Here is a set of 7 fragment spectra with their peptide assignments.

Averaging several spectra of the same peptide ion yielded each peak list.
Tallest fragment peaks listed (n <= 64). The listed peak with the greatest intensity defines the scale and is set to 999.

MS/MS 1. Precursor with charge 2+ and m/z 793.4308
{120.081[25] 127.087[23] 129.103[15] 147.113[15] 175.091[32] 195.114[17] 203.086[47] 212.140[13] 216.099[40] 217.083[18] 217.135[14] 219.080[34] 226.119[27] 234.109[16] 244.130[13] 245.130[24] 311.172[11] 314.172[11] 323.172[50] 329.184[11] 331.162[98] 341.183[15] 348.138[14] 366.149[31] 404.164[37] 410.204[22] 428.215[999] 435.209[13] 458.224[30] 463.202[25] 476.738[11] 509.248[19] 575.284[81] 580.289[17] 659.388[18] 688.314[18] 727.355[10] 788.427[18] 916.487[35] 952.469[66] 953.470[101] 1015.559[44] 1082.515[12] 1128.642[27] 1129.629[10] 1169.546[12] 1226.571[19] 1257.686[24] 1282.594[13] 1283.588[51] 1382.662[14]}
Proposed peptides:
#1 NTLEIVQEGVEARK: high
Modifications: none
Monoisotopic mass: 1584.8471 Da
Matched intensity: 13%
Bond coverage: 8 of 13
Protein's organism: Escherichia coli
Peak annotations: y1+ (147.113), y6+ (659.388), y7+ (788.427), y8+ (916.487), y9+ (1015.559), y10+ (1128.642), y11+ (1257.686), b2+ (216.099), b3+ (329.184), b4+ (458.224), y1-H2O+ (129.103), b3-H2O+ (311.172), y10+ 13C (1129.629)

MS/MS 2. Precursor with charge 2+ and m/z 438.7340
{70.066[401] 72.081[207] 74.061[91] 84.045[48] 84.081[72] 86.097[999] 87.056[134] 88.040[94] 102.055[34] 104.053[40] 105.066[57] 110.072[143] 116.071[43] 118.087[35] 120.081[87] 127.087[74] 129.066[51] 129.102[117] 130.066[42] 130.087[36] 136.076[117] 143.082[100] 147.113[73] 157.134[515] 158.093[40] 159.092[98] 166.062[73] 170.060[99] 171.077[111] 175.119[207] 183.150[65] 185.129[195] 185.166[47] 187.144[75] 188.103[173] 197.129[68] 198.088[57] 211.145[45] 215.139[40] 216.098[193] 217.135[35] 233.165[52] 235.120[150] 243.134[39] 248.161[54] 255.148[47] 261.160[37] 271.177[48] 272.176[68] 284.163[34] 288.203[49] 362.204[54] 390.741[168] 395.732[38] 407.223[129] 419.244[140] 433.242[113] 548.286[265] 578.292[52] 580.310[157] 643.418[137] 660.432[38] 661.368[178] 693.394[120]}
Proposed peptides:
#1 NTLEMIR: very high
Modifications: none
Monoisotopic mass: 875.4535 Da
Matched intensity: 36%
Bond coverage: 5 of 6
Protein's organism: Escherichia coli
Peak annotations: y1+ (175.119), y2+ (288.203), y3+ (419.244), y4+ (548.286), y5+ (661.368), b2+ (216.098), y1-NH3+ (158.093), y2-NH3+ (271.177), b2-H2O+ (198.088), a1+ (87.056), a2+ (188.103), imm(T) (74.061), imm(E-H2O) (84.045), imm(L/I) (86.097), imm(E) (102.055), imm(M) (104.053)

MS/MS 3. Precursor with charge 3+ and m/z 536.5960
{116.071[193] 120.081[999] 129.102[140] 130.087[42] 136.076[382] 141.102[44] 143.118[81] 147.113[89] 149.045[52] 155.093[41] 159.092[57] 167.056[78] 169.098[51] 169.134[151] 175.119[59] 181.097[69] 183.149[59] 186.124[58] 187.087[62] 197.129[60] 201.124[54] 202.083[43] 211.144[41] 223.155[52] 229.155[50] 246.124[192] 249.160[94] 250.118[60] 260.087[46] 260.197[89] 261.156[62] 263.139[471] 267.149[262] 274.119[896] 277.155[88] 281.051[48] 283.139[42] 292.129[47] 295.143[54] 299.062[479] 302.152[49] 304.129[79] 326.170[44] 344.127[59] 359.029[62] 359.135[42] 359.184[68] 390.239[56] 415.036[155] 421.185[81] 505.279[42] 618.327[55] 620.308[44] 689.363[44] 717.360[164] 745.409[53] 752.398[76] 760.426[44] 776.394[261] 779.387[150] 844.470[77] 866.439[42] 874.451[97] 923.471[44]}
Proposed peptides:
#1 LSNFSNLDPDMLNK: very high
Modifications: none
Monoisotopic mass: 1606.7661 Da
Matched intensity: 26%
Bond coverage: 7 of 13
Peak annotations: y1+ (147.113), y2+ (261.156), y4+ (505.279), y5+ (620.308), y6+ (717.360), y6++ (359.184), b2+ (201.124), b7+ (776.394), y1-H2O+ (129.102), y1-NH3+ (130.087), internal LDP (326.170), internal PDM (344.127), imm(F) (120.081)

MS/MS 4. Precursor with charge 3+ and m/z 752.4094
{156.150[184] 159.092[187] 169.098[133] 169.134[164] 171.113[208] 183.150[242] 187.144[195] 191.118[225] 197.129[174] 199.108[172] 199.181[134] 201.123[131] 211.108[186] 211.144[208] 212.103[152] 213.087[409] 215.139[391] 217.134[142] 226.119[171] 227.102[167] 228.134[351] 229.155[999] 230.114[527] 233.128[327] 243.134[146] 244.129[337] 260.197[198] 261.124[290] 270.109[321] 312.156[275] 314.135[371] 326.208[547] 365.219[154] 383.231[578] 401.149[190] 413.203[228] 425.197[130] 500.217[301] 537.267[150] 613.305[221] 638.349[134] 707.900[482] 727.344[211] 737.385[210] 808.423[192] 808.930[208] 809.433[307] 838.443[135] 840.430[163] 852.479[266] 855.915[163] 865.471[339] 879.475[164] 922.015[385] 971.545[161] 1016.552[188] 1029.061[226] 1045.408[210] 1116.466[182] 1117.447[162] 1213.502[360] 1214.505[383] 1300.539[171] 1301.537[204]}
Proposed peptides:
#1 TPDVLLSDIRMPGMDGLALLK: high
Modifications: none
Monoisotopic mass: 2254.2065 Da
Matched intensity: 24%
Bond coverage: 8 of 20
Protein's organism: Escherichia coli
Peak annotations: y2+ (260.197), y3++ (187.144), y13++ (707.900), y15++ (808.930), y16++ (865.471), y17++ (922.015), y18++ (971.545), y19++ (1029.061), b2+ (199.108), b3+ (314.135), b4+ (413.203), a2+ (171.113), internal PDV (312.156), internal PGMD (401.149), y15++ 13C (809.433)

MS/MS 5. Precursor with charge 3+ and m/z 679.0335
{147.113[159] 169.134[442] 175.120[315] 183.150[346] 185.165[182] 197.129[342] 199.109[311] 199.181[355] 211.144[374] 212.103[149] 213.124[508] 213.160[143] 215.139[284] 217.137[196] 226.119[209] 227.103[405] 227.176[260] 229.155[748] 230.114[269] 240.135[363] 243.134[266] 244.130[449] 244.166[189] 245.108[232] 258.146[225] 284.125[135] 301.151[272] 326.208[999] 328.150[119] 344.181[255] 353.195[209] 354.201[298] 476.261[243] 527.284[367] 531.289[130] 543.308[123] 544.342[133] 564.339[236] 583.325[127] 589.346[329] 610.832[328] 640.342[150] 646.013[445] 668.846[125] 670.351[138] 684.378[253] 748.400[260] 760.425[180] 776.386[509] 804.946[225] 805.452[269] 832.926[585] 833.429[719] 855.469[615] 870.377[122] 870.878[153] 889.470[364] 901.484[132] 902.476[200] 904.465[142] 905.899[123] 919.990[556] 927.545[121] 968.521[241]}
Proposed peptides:
#1 IIIANGDIGFNFTDGNLIK: high
Modifications: none
Monoisotopic mass: 2034.0786 Da
Matched intensity: 7%
Bond coverage: 5 of 18
Peak annotations: y1+ (147.113), y4++ (244.166), y5+ (544.342), y7+ (760.425), b2+ (227.176), a2+ (199.181)

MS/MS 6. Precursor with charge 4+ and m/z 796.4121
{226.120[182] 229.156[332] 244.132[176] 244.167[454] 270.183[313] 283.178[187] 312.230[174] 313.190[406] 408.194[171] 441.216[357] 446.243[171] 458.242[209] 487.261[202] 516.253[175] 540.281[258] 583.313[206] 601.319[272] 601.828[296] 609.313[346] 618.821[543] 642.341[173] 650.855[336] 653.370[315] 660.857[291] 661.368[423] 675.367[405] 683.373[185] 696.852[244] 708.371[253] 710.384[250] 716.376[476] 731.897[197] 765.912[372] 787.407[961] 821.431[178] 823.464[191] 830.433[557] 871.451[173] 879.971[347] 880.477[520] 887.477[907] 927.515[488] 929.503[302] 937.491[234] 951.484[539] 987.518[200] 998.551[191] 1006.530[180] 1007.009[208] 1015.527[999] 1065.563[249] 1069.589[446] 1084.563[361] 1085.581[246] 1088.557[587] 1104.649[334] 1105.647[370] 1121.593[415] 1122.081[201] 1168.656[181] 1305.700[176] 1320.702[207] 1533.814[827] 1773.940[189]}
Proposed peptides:
#1 AQFT(hexnac)KVIGM(ox)DVPGKADALGLGWVYMAPK: high
Modifications: an N-acetylhexosamine on T4 and oxidation on M9
Monoisotopic mass: 3181.6192 Da
Matched intensity: 25%
Bond coverage: 8 of 27
Protein's organism: Escherichia coli
Peak annotations: y2+ (244.167), y4+ (446.243), y5+ (609.313), y6+ (708.371), y8+ (951.484), y10+ (1121.593), y12+ (1305.700), y12++ (653.370), y17+ (1773.940), y17++ (887.477), y16-NH3++ (830.433), b11-NH3++ (696.852), internal VIG (270.183), internal PGK (283.178), internal PGKADA (540.281)

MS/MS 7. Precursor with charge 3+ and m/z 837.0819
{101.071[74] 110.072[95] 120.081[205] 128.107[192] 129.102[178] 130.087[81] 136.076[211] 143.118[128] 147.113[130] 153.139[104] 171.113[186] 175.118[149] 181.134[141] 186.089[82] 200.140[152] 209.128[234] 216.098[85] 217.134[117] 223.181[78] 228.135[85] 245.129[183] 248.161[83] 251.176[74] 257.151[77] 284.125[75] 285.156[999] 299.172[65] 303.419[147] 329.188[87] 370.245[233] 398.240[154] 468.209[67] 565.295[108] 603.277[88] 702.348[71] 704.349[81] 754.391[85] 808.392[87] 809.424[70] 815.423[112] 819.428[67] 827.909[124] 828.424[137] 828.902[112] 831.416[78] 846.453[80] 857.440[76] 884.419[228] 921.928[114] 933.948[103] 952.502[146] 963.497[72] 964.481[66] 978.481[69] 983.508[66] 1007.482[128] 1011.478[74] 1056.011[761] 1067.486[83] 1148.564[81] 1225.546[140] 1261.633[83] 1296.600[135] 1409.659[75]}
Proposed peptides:
#1 VANLPF(deam)VGSDVLASAAC(cam)MDKDVTK: high
Modifications: deamidation on F6 and carbamidomethylation on C17
Monoisotopic mass: 2508.2240 Da
Matched intensity: 38%
Bond coverage: 11 of 23
Protein's organism: Escherichia coli
Peak annotations: y1+ (147.113), y2+ (248.161), y9+ (1067.486), y11+ (1225.546), y12+ (1296.600), y13+ (1409.659), y17++ (884.419), y18++ (933.948), b2+ (171.113), b3+ (285.156), b4+ (398.240), y1-H2O+ (129.102), y1-NH3+ (130.087), a2+ (143.118), a4+ (370.245), precursor-NH3+++ (831.416), internal ANL (299.172), imm(F) (120.081)

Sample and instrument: Organism(s): Escherichia coli. Spectra were acquired by HCD fragmentation.